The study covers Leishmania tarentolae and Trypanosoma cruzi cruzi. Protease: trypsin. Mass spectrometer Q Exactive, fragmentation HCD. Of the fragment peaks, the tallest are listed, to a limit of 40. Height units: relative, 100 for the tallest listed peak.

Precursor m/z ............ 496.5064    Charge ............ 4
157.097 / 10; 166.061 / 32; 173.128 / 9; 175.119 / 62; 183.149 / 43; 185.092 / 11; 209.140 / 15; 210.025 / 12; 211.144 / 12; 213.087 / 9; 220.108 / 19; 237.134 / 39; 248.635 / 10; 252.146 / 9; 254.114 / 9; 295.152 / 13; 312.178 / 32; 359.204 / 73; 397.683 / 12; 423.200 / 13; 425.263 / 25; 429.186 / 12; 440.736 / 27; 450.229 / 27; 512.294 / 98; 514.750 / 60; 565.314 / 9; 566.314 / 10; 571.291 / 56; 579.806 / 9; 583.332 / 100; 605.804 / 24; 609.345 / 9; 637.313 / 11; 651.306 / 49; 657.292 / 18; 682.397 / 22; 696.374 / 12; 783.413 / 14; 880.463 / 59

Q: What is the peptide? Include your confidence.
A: RWVRDADELC(cam)VASIHR
Reliability: 0.99

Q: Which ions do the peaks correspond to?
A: 175.12 (y1), 312.18 (y2), 425.26 (y3), 512.29 (y4), 583.33 (y5), 682.40 (y6), 450.23 (b7++), 514.75 (b8++), 571.29 (b9++), 651.31 (b10++), 295.15 (y2-NH3)
Likely co-fragmented peptide: VHSFGHLDPLPSSLHPSR (4+), giving 237.13 (b2), 359.20 (y3), 609.35 (y5), 696.37 (y6), 783.41 (y7), 880.46 (y8)